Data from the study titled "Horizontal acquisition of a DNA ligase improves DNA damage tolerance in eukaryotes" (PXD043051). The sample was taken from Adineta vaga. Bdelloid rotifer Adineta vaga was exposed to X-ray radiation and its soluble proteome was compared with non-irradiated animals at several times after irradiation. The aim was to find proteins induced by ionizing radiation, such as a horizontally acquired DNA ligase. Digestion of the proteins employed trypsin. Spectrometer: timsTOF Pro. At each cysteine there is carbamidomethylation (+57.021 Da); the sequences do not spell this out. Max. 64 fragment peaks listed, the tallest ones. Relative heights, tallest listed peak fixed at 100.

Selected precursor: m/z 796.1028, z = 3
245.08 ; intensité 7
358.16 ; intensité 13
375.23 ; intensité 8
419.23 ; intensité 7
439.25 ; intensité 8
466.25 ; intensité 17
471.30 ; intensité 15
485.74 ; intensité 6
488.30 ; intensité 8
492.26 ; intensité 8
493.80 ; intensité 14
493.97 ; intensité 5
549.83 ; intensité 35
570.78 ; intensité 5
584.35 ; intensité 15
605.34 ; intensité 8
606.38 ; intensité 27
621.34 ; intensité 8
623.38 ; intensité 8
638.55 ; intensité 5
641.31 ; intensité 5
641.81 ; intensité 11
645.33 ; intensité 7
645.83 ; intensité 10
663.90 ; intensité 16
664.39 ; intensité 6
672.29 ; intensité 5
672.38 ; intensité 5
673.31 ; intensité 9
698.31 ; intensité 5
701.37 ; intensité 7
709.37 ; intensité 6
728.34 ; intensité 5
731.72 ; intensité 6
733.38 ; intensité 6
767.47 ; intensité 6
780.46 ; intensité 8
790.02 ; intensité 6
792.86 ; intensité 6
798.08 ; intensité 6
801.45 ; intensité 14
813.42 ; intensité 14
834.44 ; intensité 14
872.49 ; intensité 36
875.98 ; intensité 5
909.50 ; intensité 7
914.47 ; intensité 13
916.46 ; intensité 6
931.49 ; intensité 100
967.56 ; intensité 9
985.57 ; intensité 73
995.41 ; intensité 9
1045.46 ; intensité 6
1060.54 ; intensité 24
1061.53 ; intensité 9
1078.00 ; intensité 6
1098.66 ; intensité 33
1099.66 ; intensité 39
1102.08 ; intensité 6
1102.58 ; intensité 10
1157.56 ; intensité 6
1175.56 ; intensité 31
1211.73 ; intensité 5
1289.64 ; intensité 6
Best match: ALFSKPDLLLLDEPTNMLDLK (99%)
Elemental formula: C109H180N24O33S; Monoisotopic mass: 2385.2865 Da; Error: +0.0 ppm; Explained intensity: 63%; Bond coverage: 11 of 20; Neutral mass: 2385.287 Da; Stretches of unproven order: A1-S4, K5-L8, N16-M17, D19-K21
Fragment assignments: 245.08: internal DE, 358.16: internal LDE, 375.23: y3, 419.23: b4, 439.25: internal PDLL, 466.25: y8^2+, 488.30: y4, 549.83: b10^2+, 606.38: b11^2+, 701.37: y12^2+, 733.38: y6, 834.44: y7, 872.49: b8, 875.98: b16-17^2+, 914.47: y8-17, 931.49: y8, 967.56: b9-18, 985.57: b9, 1060.54: y9, 1098.66: b10, 1099.66: b10 iso1, 1157.56: y10-18, 1175.56: y10, 1211.73: b11